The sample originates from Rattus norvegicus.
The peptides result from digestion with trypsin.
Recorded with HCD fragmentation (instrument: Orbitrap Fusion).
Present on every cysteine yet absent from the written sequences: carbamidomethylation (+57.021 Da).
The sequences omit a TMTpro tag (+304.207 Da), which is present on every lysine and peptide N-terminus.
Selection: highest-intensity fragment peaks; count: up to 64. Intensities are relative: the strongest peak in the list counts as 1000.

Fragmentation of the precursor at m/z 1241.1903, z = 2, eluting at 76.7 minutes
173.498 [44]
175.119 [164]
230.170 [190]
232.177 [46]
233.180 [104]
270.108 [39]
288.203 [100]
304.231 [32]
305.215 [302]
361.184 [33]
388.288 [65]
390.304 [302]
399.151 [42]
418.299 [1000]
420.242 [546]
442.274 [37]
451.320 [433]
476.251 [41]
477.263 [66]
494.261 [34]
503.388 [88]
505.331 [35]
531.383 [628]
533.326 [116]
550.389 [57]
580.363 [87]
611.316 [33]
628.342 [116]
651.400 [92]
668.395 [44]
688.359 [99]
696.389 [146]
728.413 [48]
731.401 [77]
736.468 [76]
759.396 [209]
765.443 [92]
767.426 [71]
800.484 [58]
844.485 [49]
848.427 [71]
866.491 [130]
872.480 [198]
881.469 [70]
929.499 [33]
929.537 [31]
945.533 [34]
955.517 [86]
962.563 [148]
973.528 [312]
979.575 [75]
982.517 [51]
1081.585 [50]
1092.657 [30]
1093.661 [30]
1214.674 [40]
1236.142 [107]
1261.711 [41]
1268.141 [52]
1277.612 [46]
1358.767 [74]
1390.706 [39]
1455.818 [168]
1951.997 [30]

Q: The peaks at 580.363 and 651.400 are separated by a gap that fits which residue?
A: Difference 71.037, in line with alanine (A) (residue mass 71.037).

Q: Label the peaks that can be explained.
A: [(270.108, "internal-PGD"), (305.215, "tag ion"), (390.304, "a1"), (399.151, "internal-PGDE"), (418.299, "b1"), (451.320, "y1"), (503.388, "a2"), (531.383, "b2"), (580.363, "y2"), (651.400, "y3"), (765.443, "y4"), (800.484, "b5"), (866.491, "y5"), (979.575, "y6"), (1092.657, "y7"), (1093.661, "y7 iso1")]

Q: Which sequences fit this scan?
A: IIPGDESSNATLLTNAEK 99%

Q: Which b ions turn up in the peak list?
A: b1, b2 and b5.

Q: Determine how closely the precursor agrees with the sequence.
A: From the calculated m/z, 1241.1882, an error of +1.7 ppm follows.

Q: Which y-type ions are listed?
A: y1, y2, y3, y4, y5, y6 and y7.

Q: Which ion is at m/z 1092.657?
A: The ion at m/z 1092.657 is y7, corresponding to the last 7 residues (LLTNAEK), charge 1+.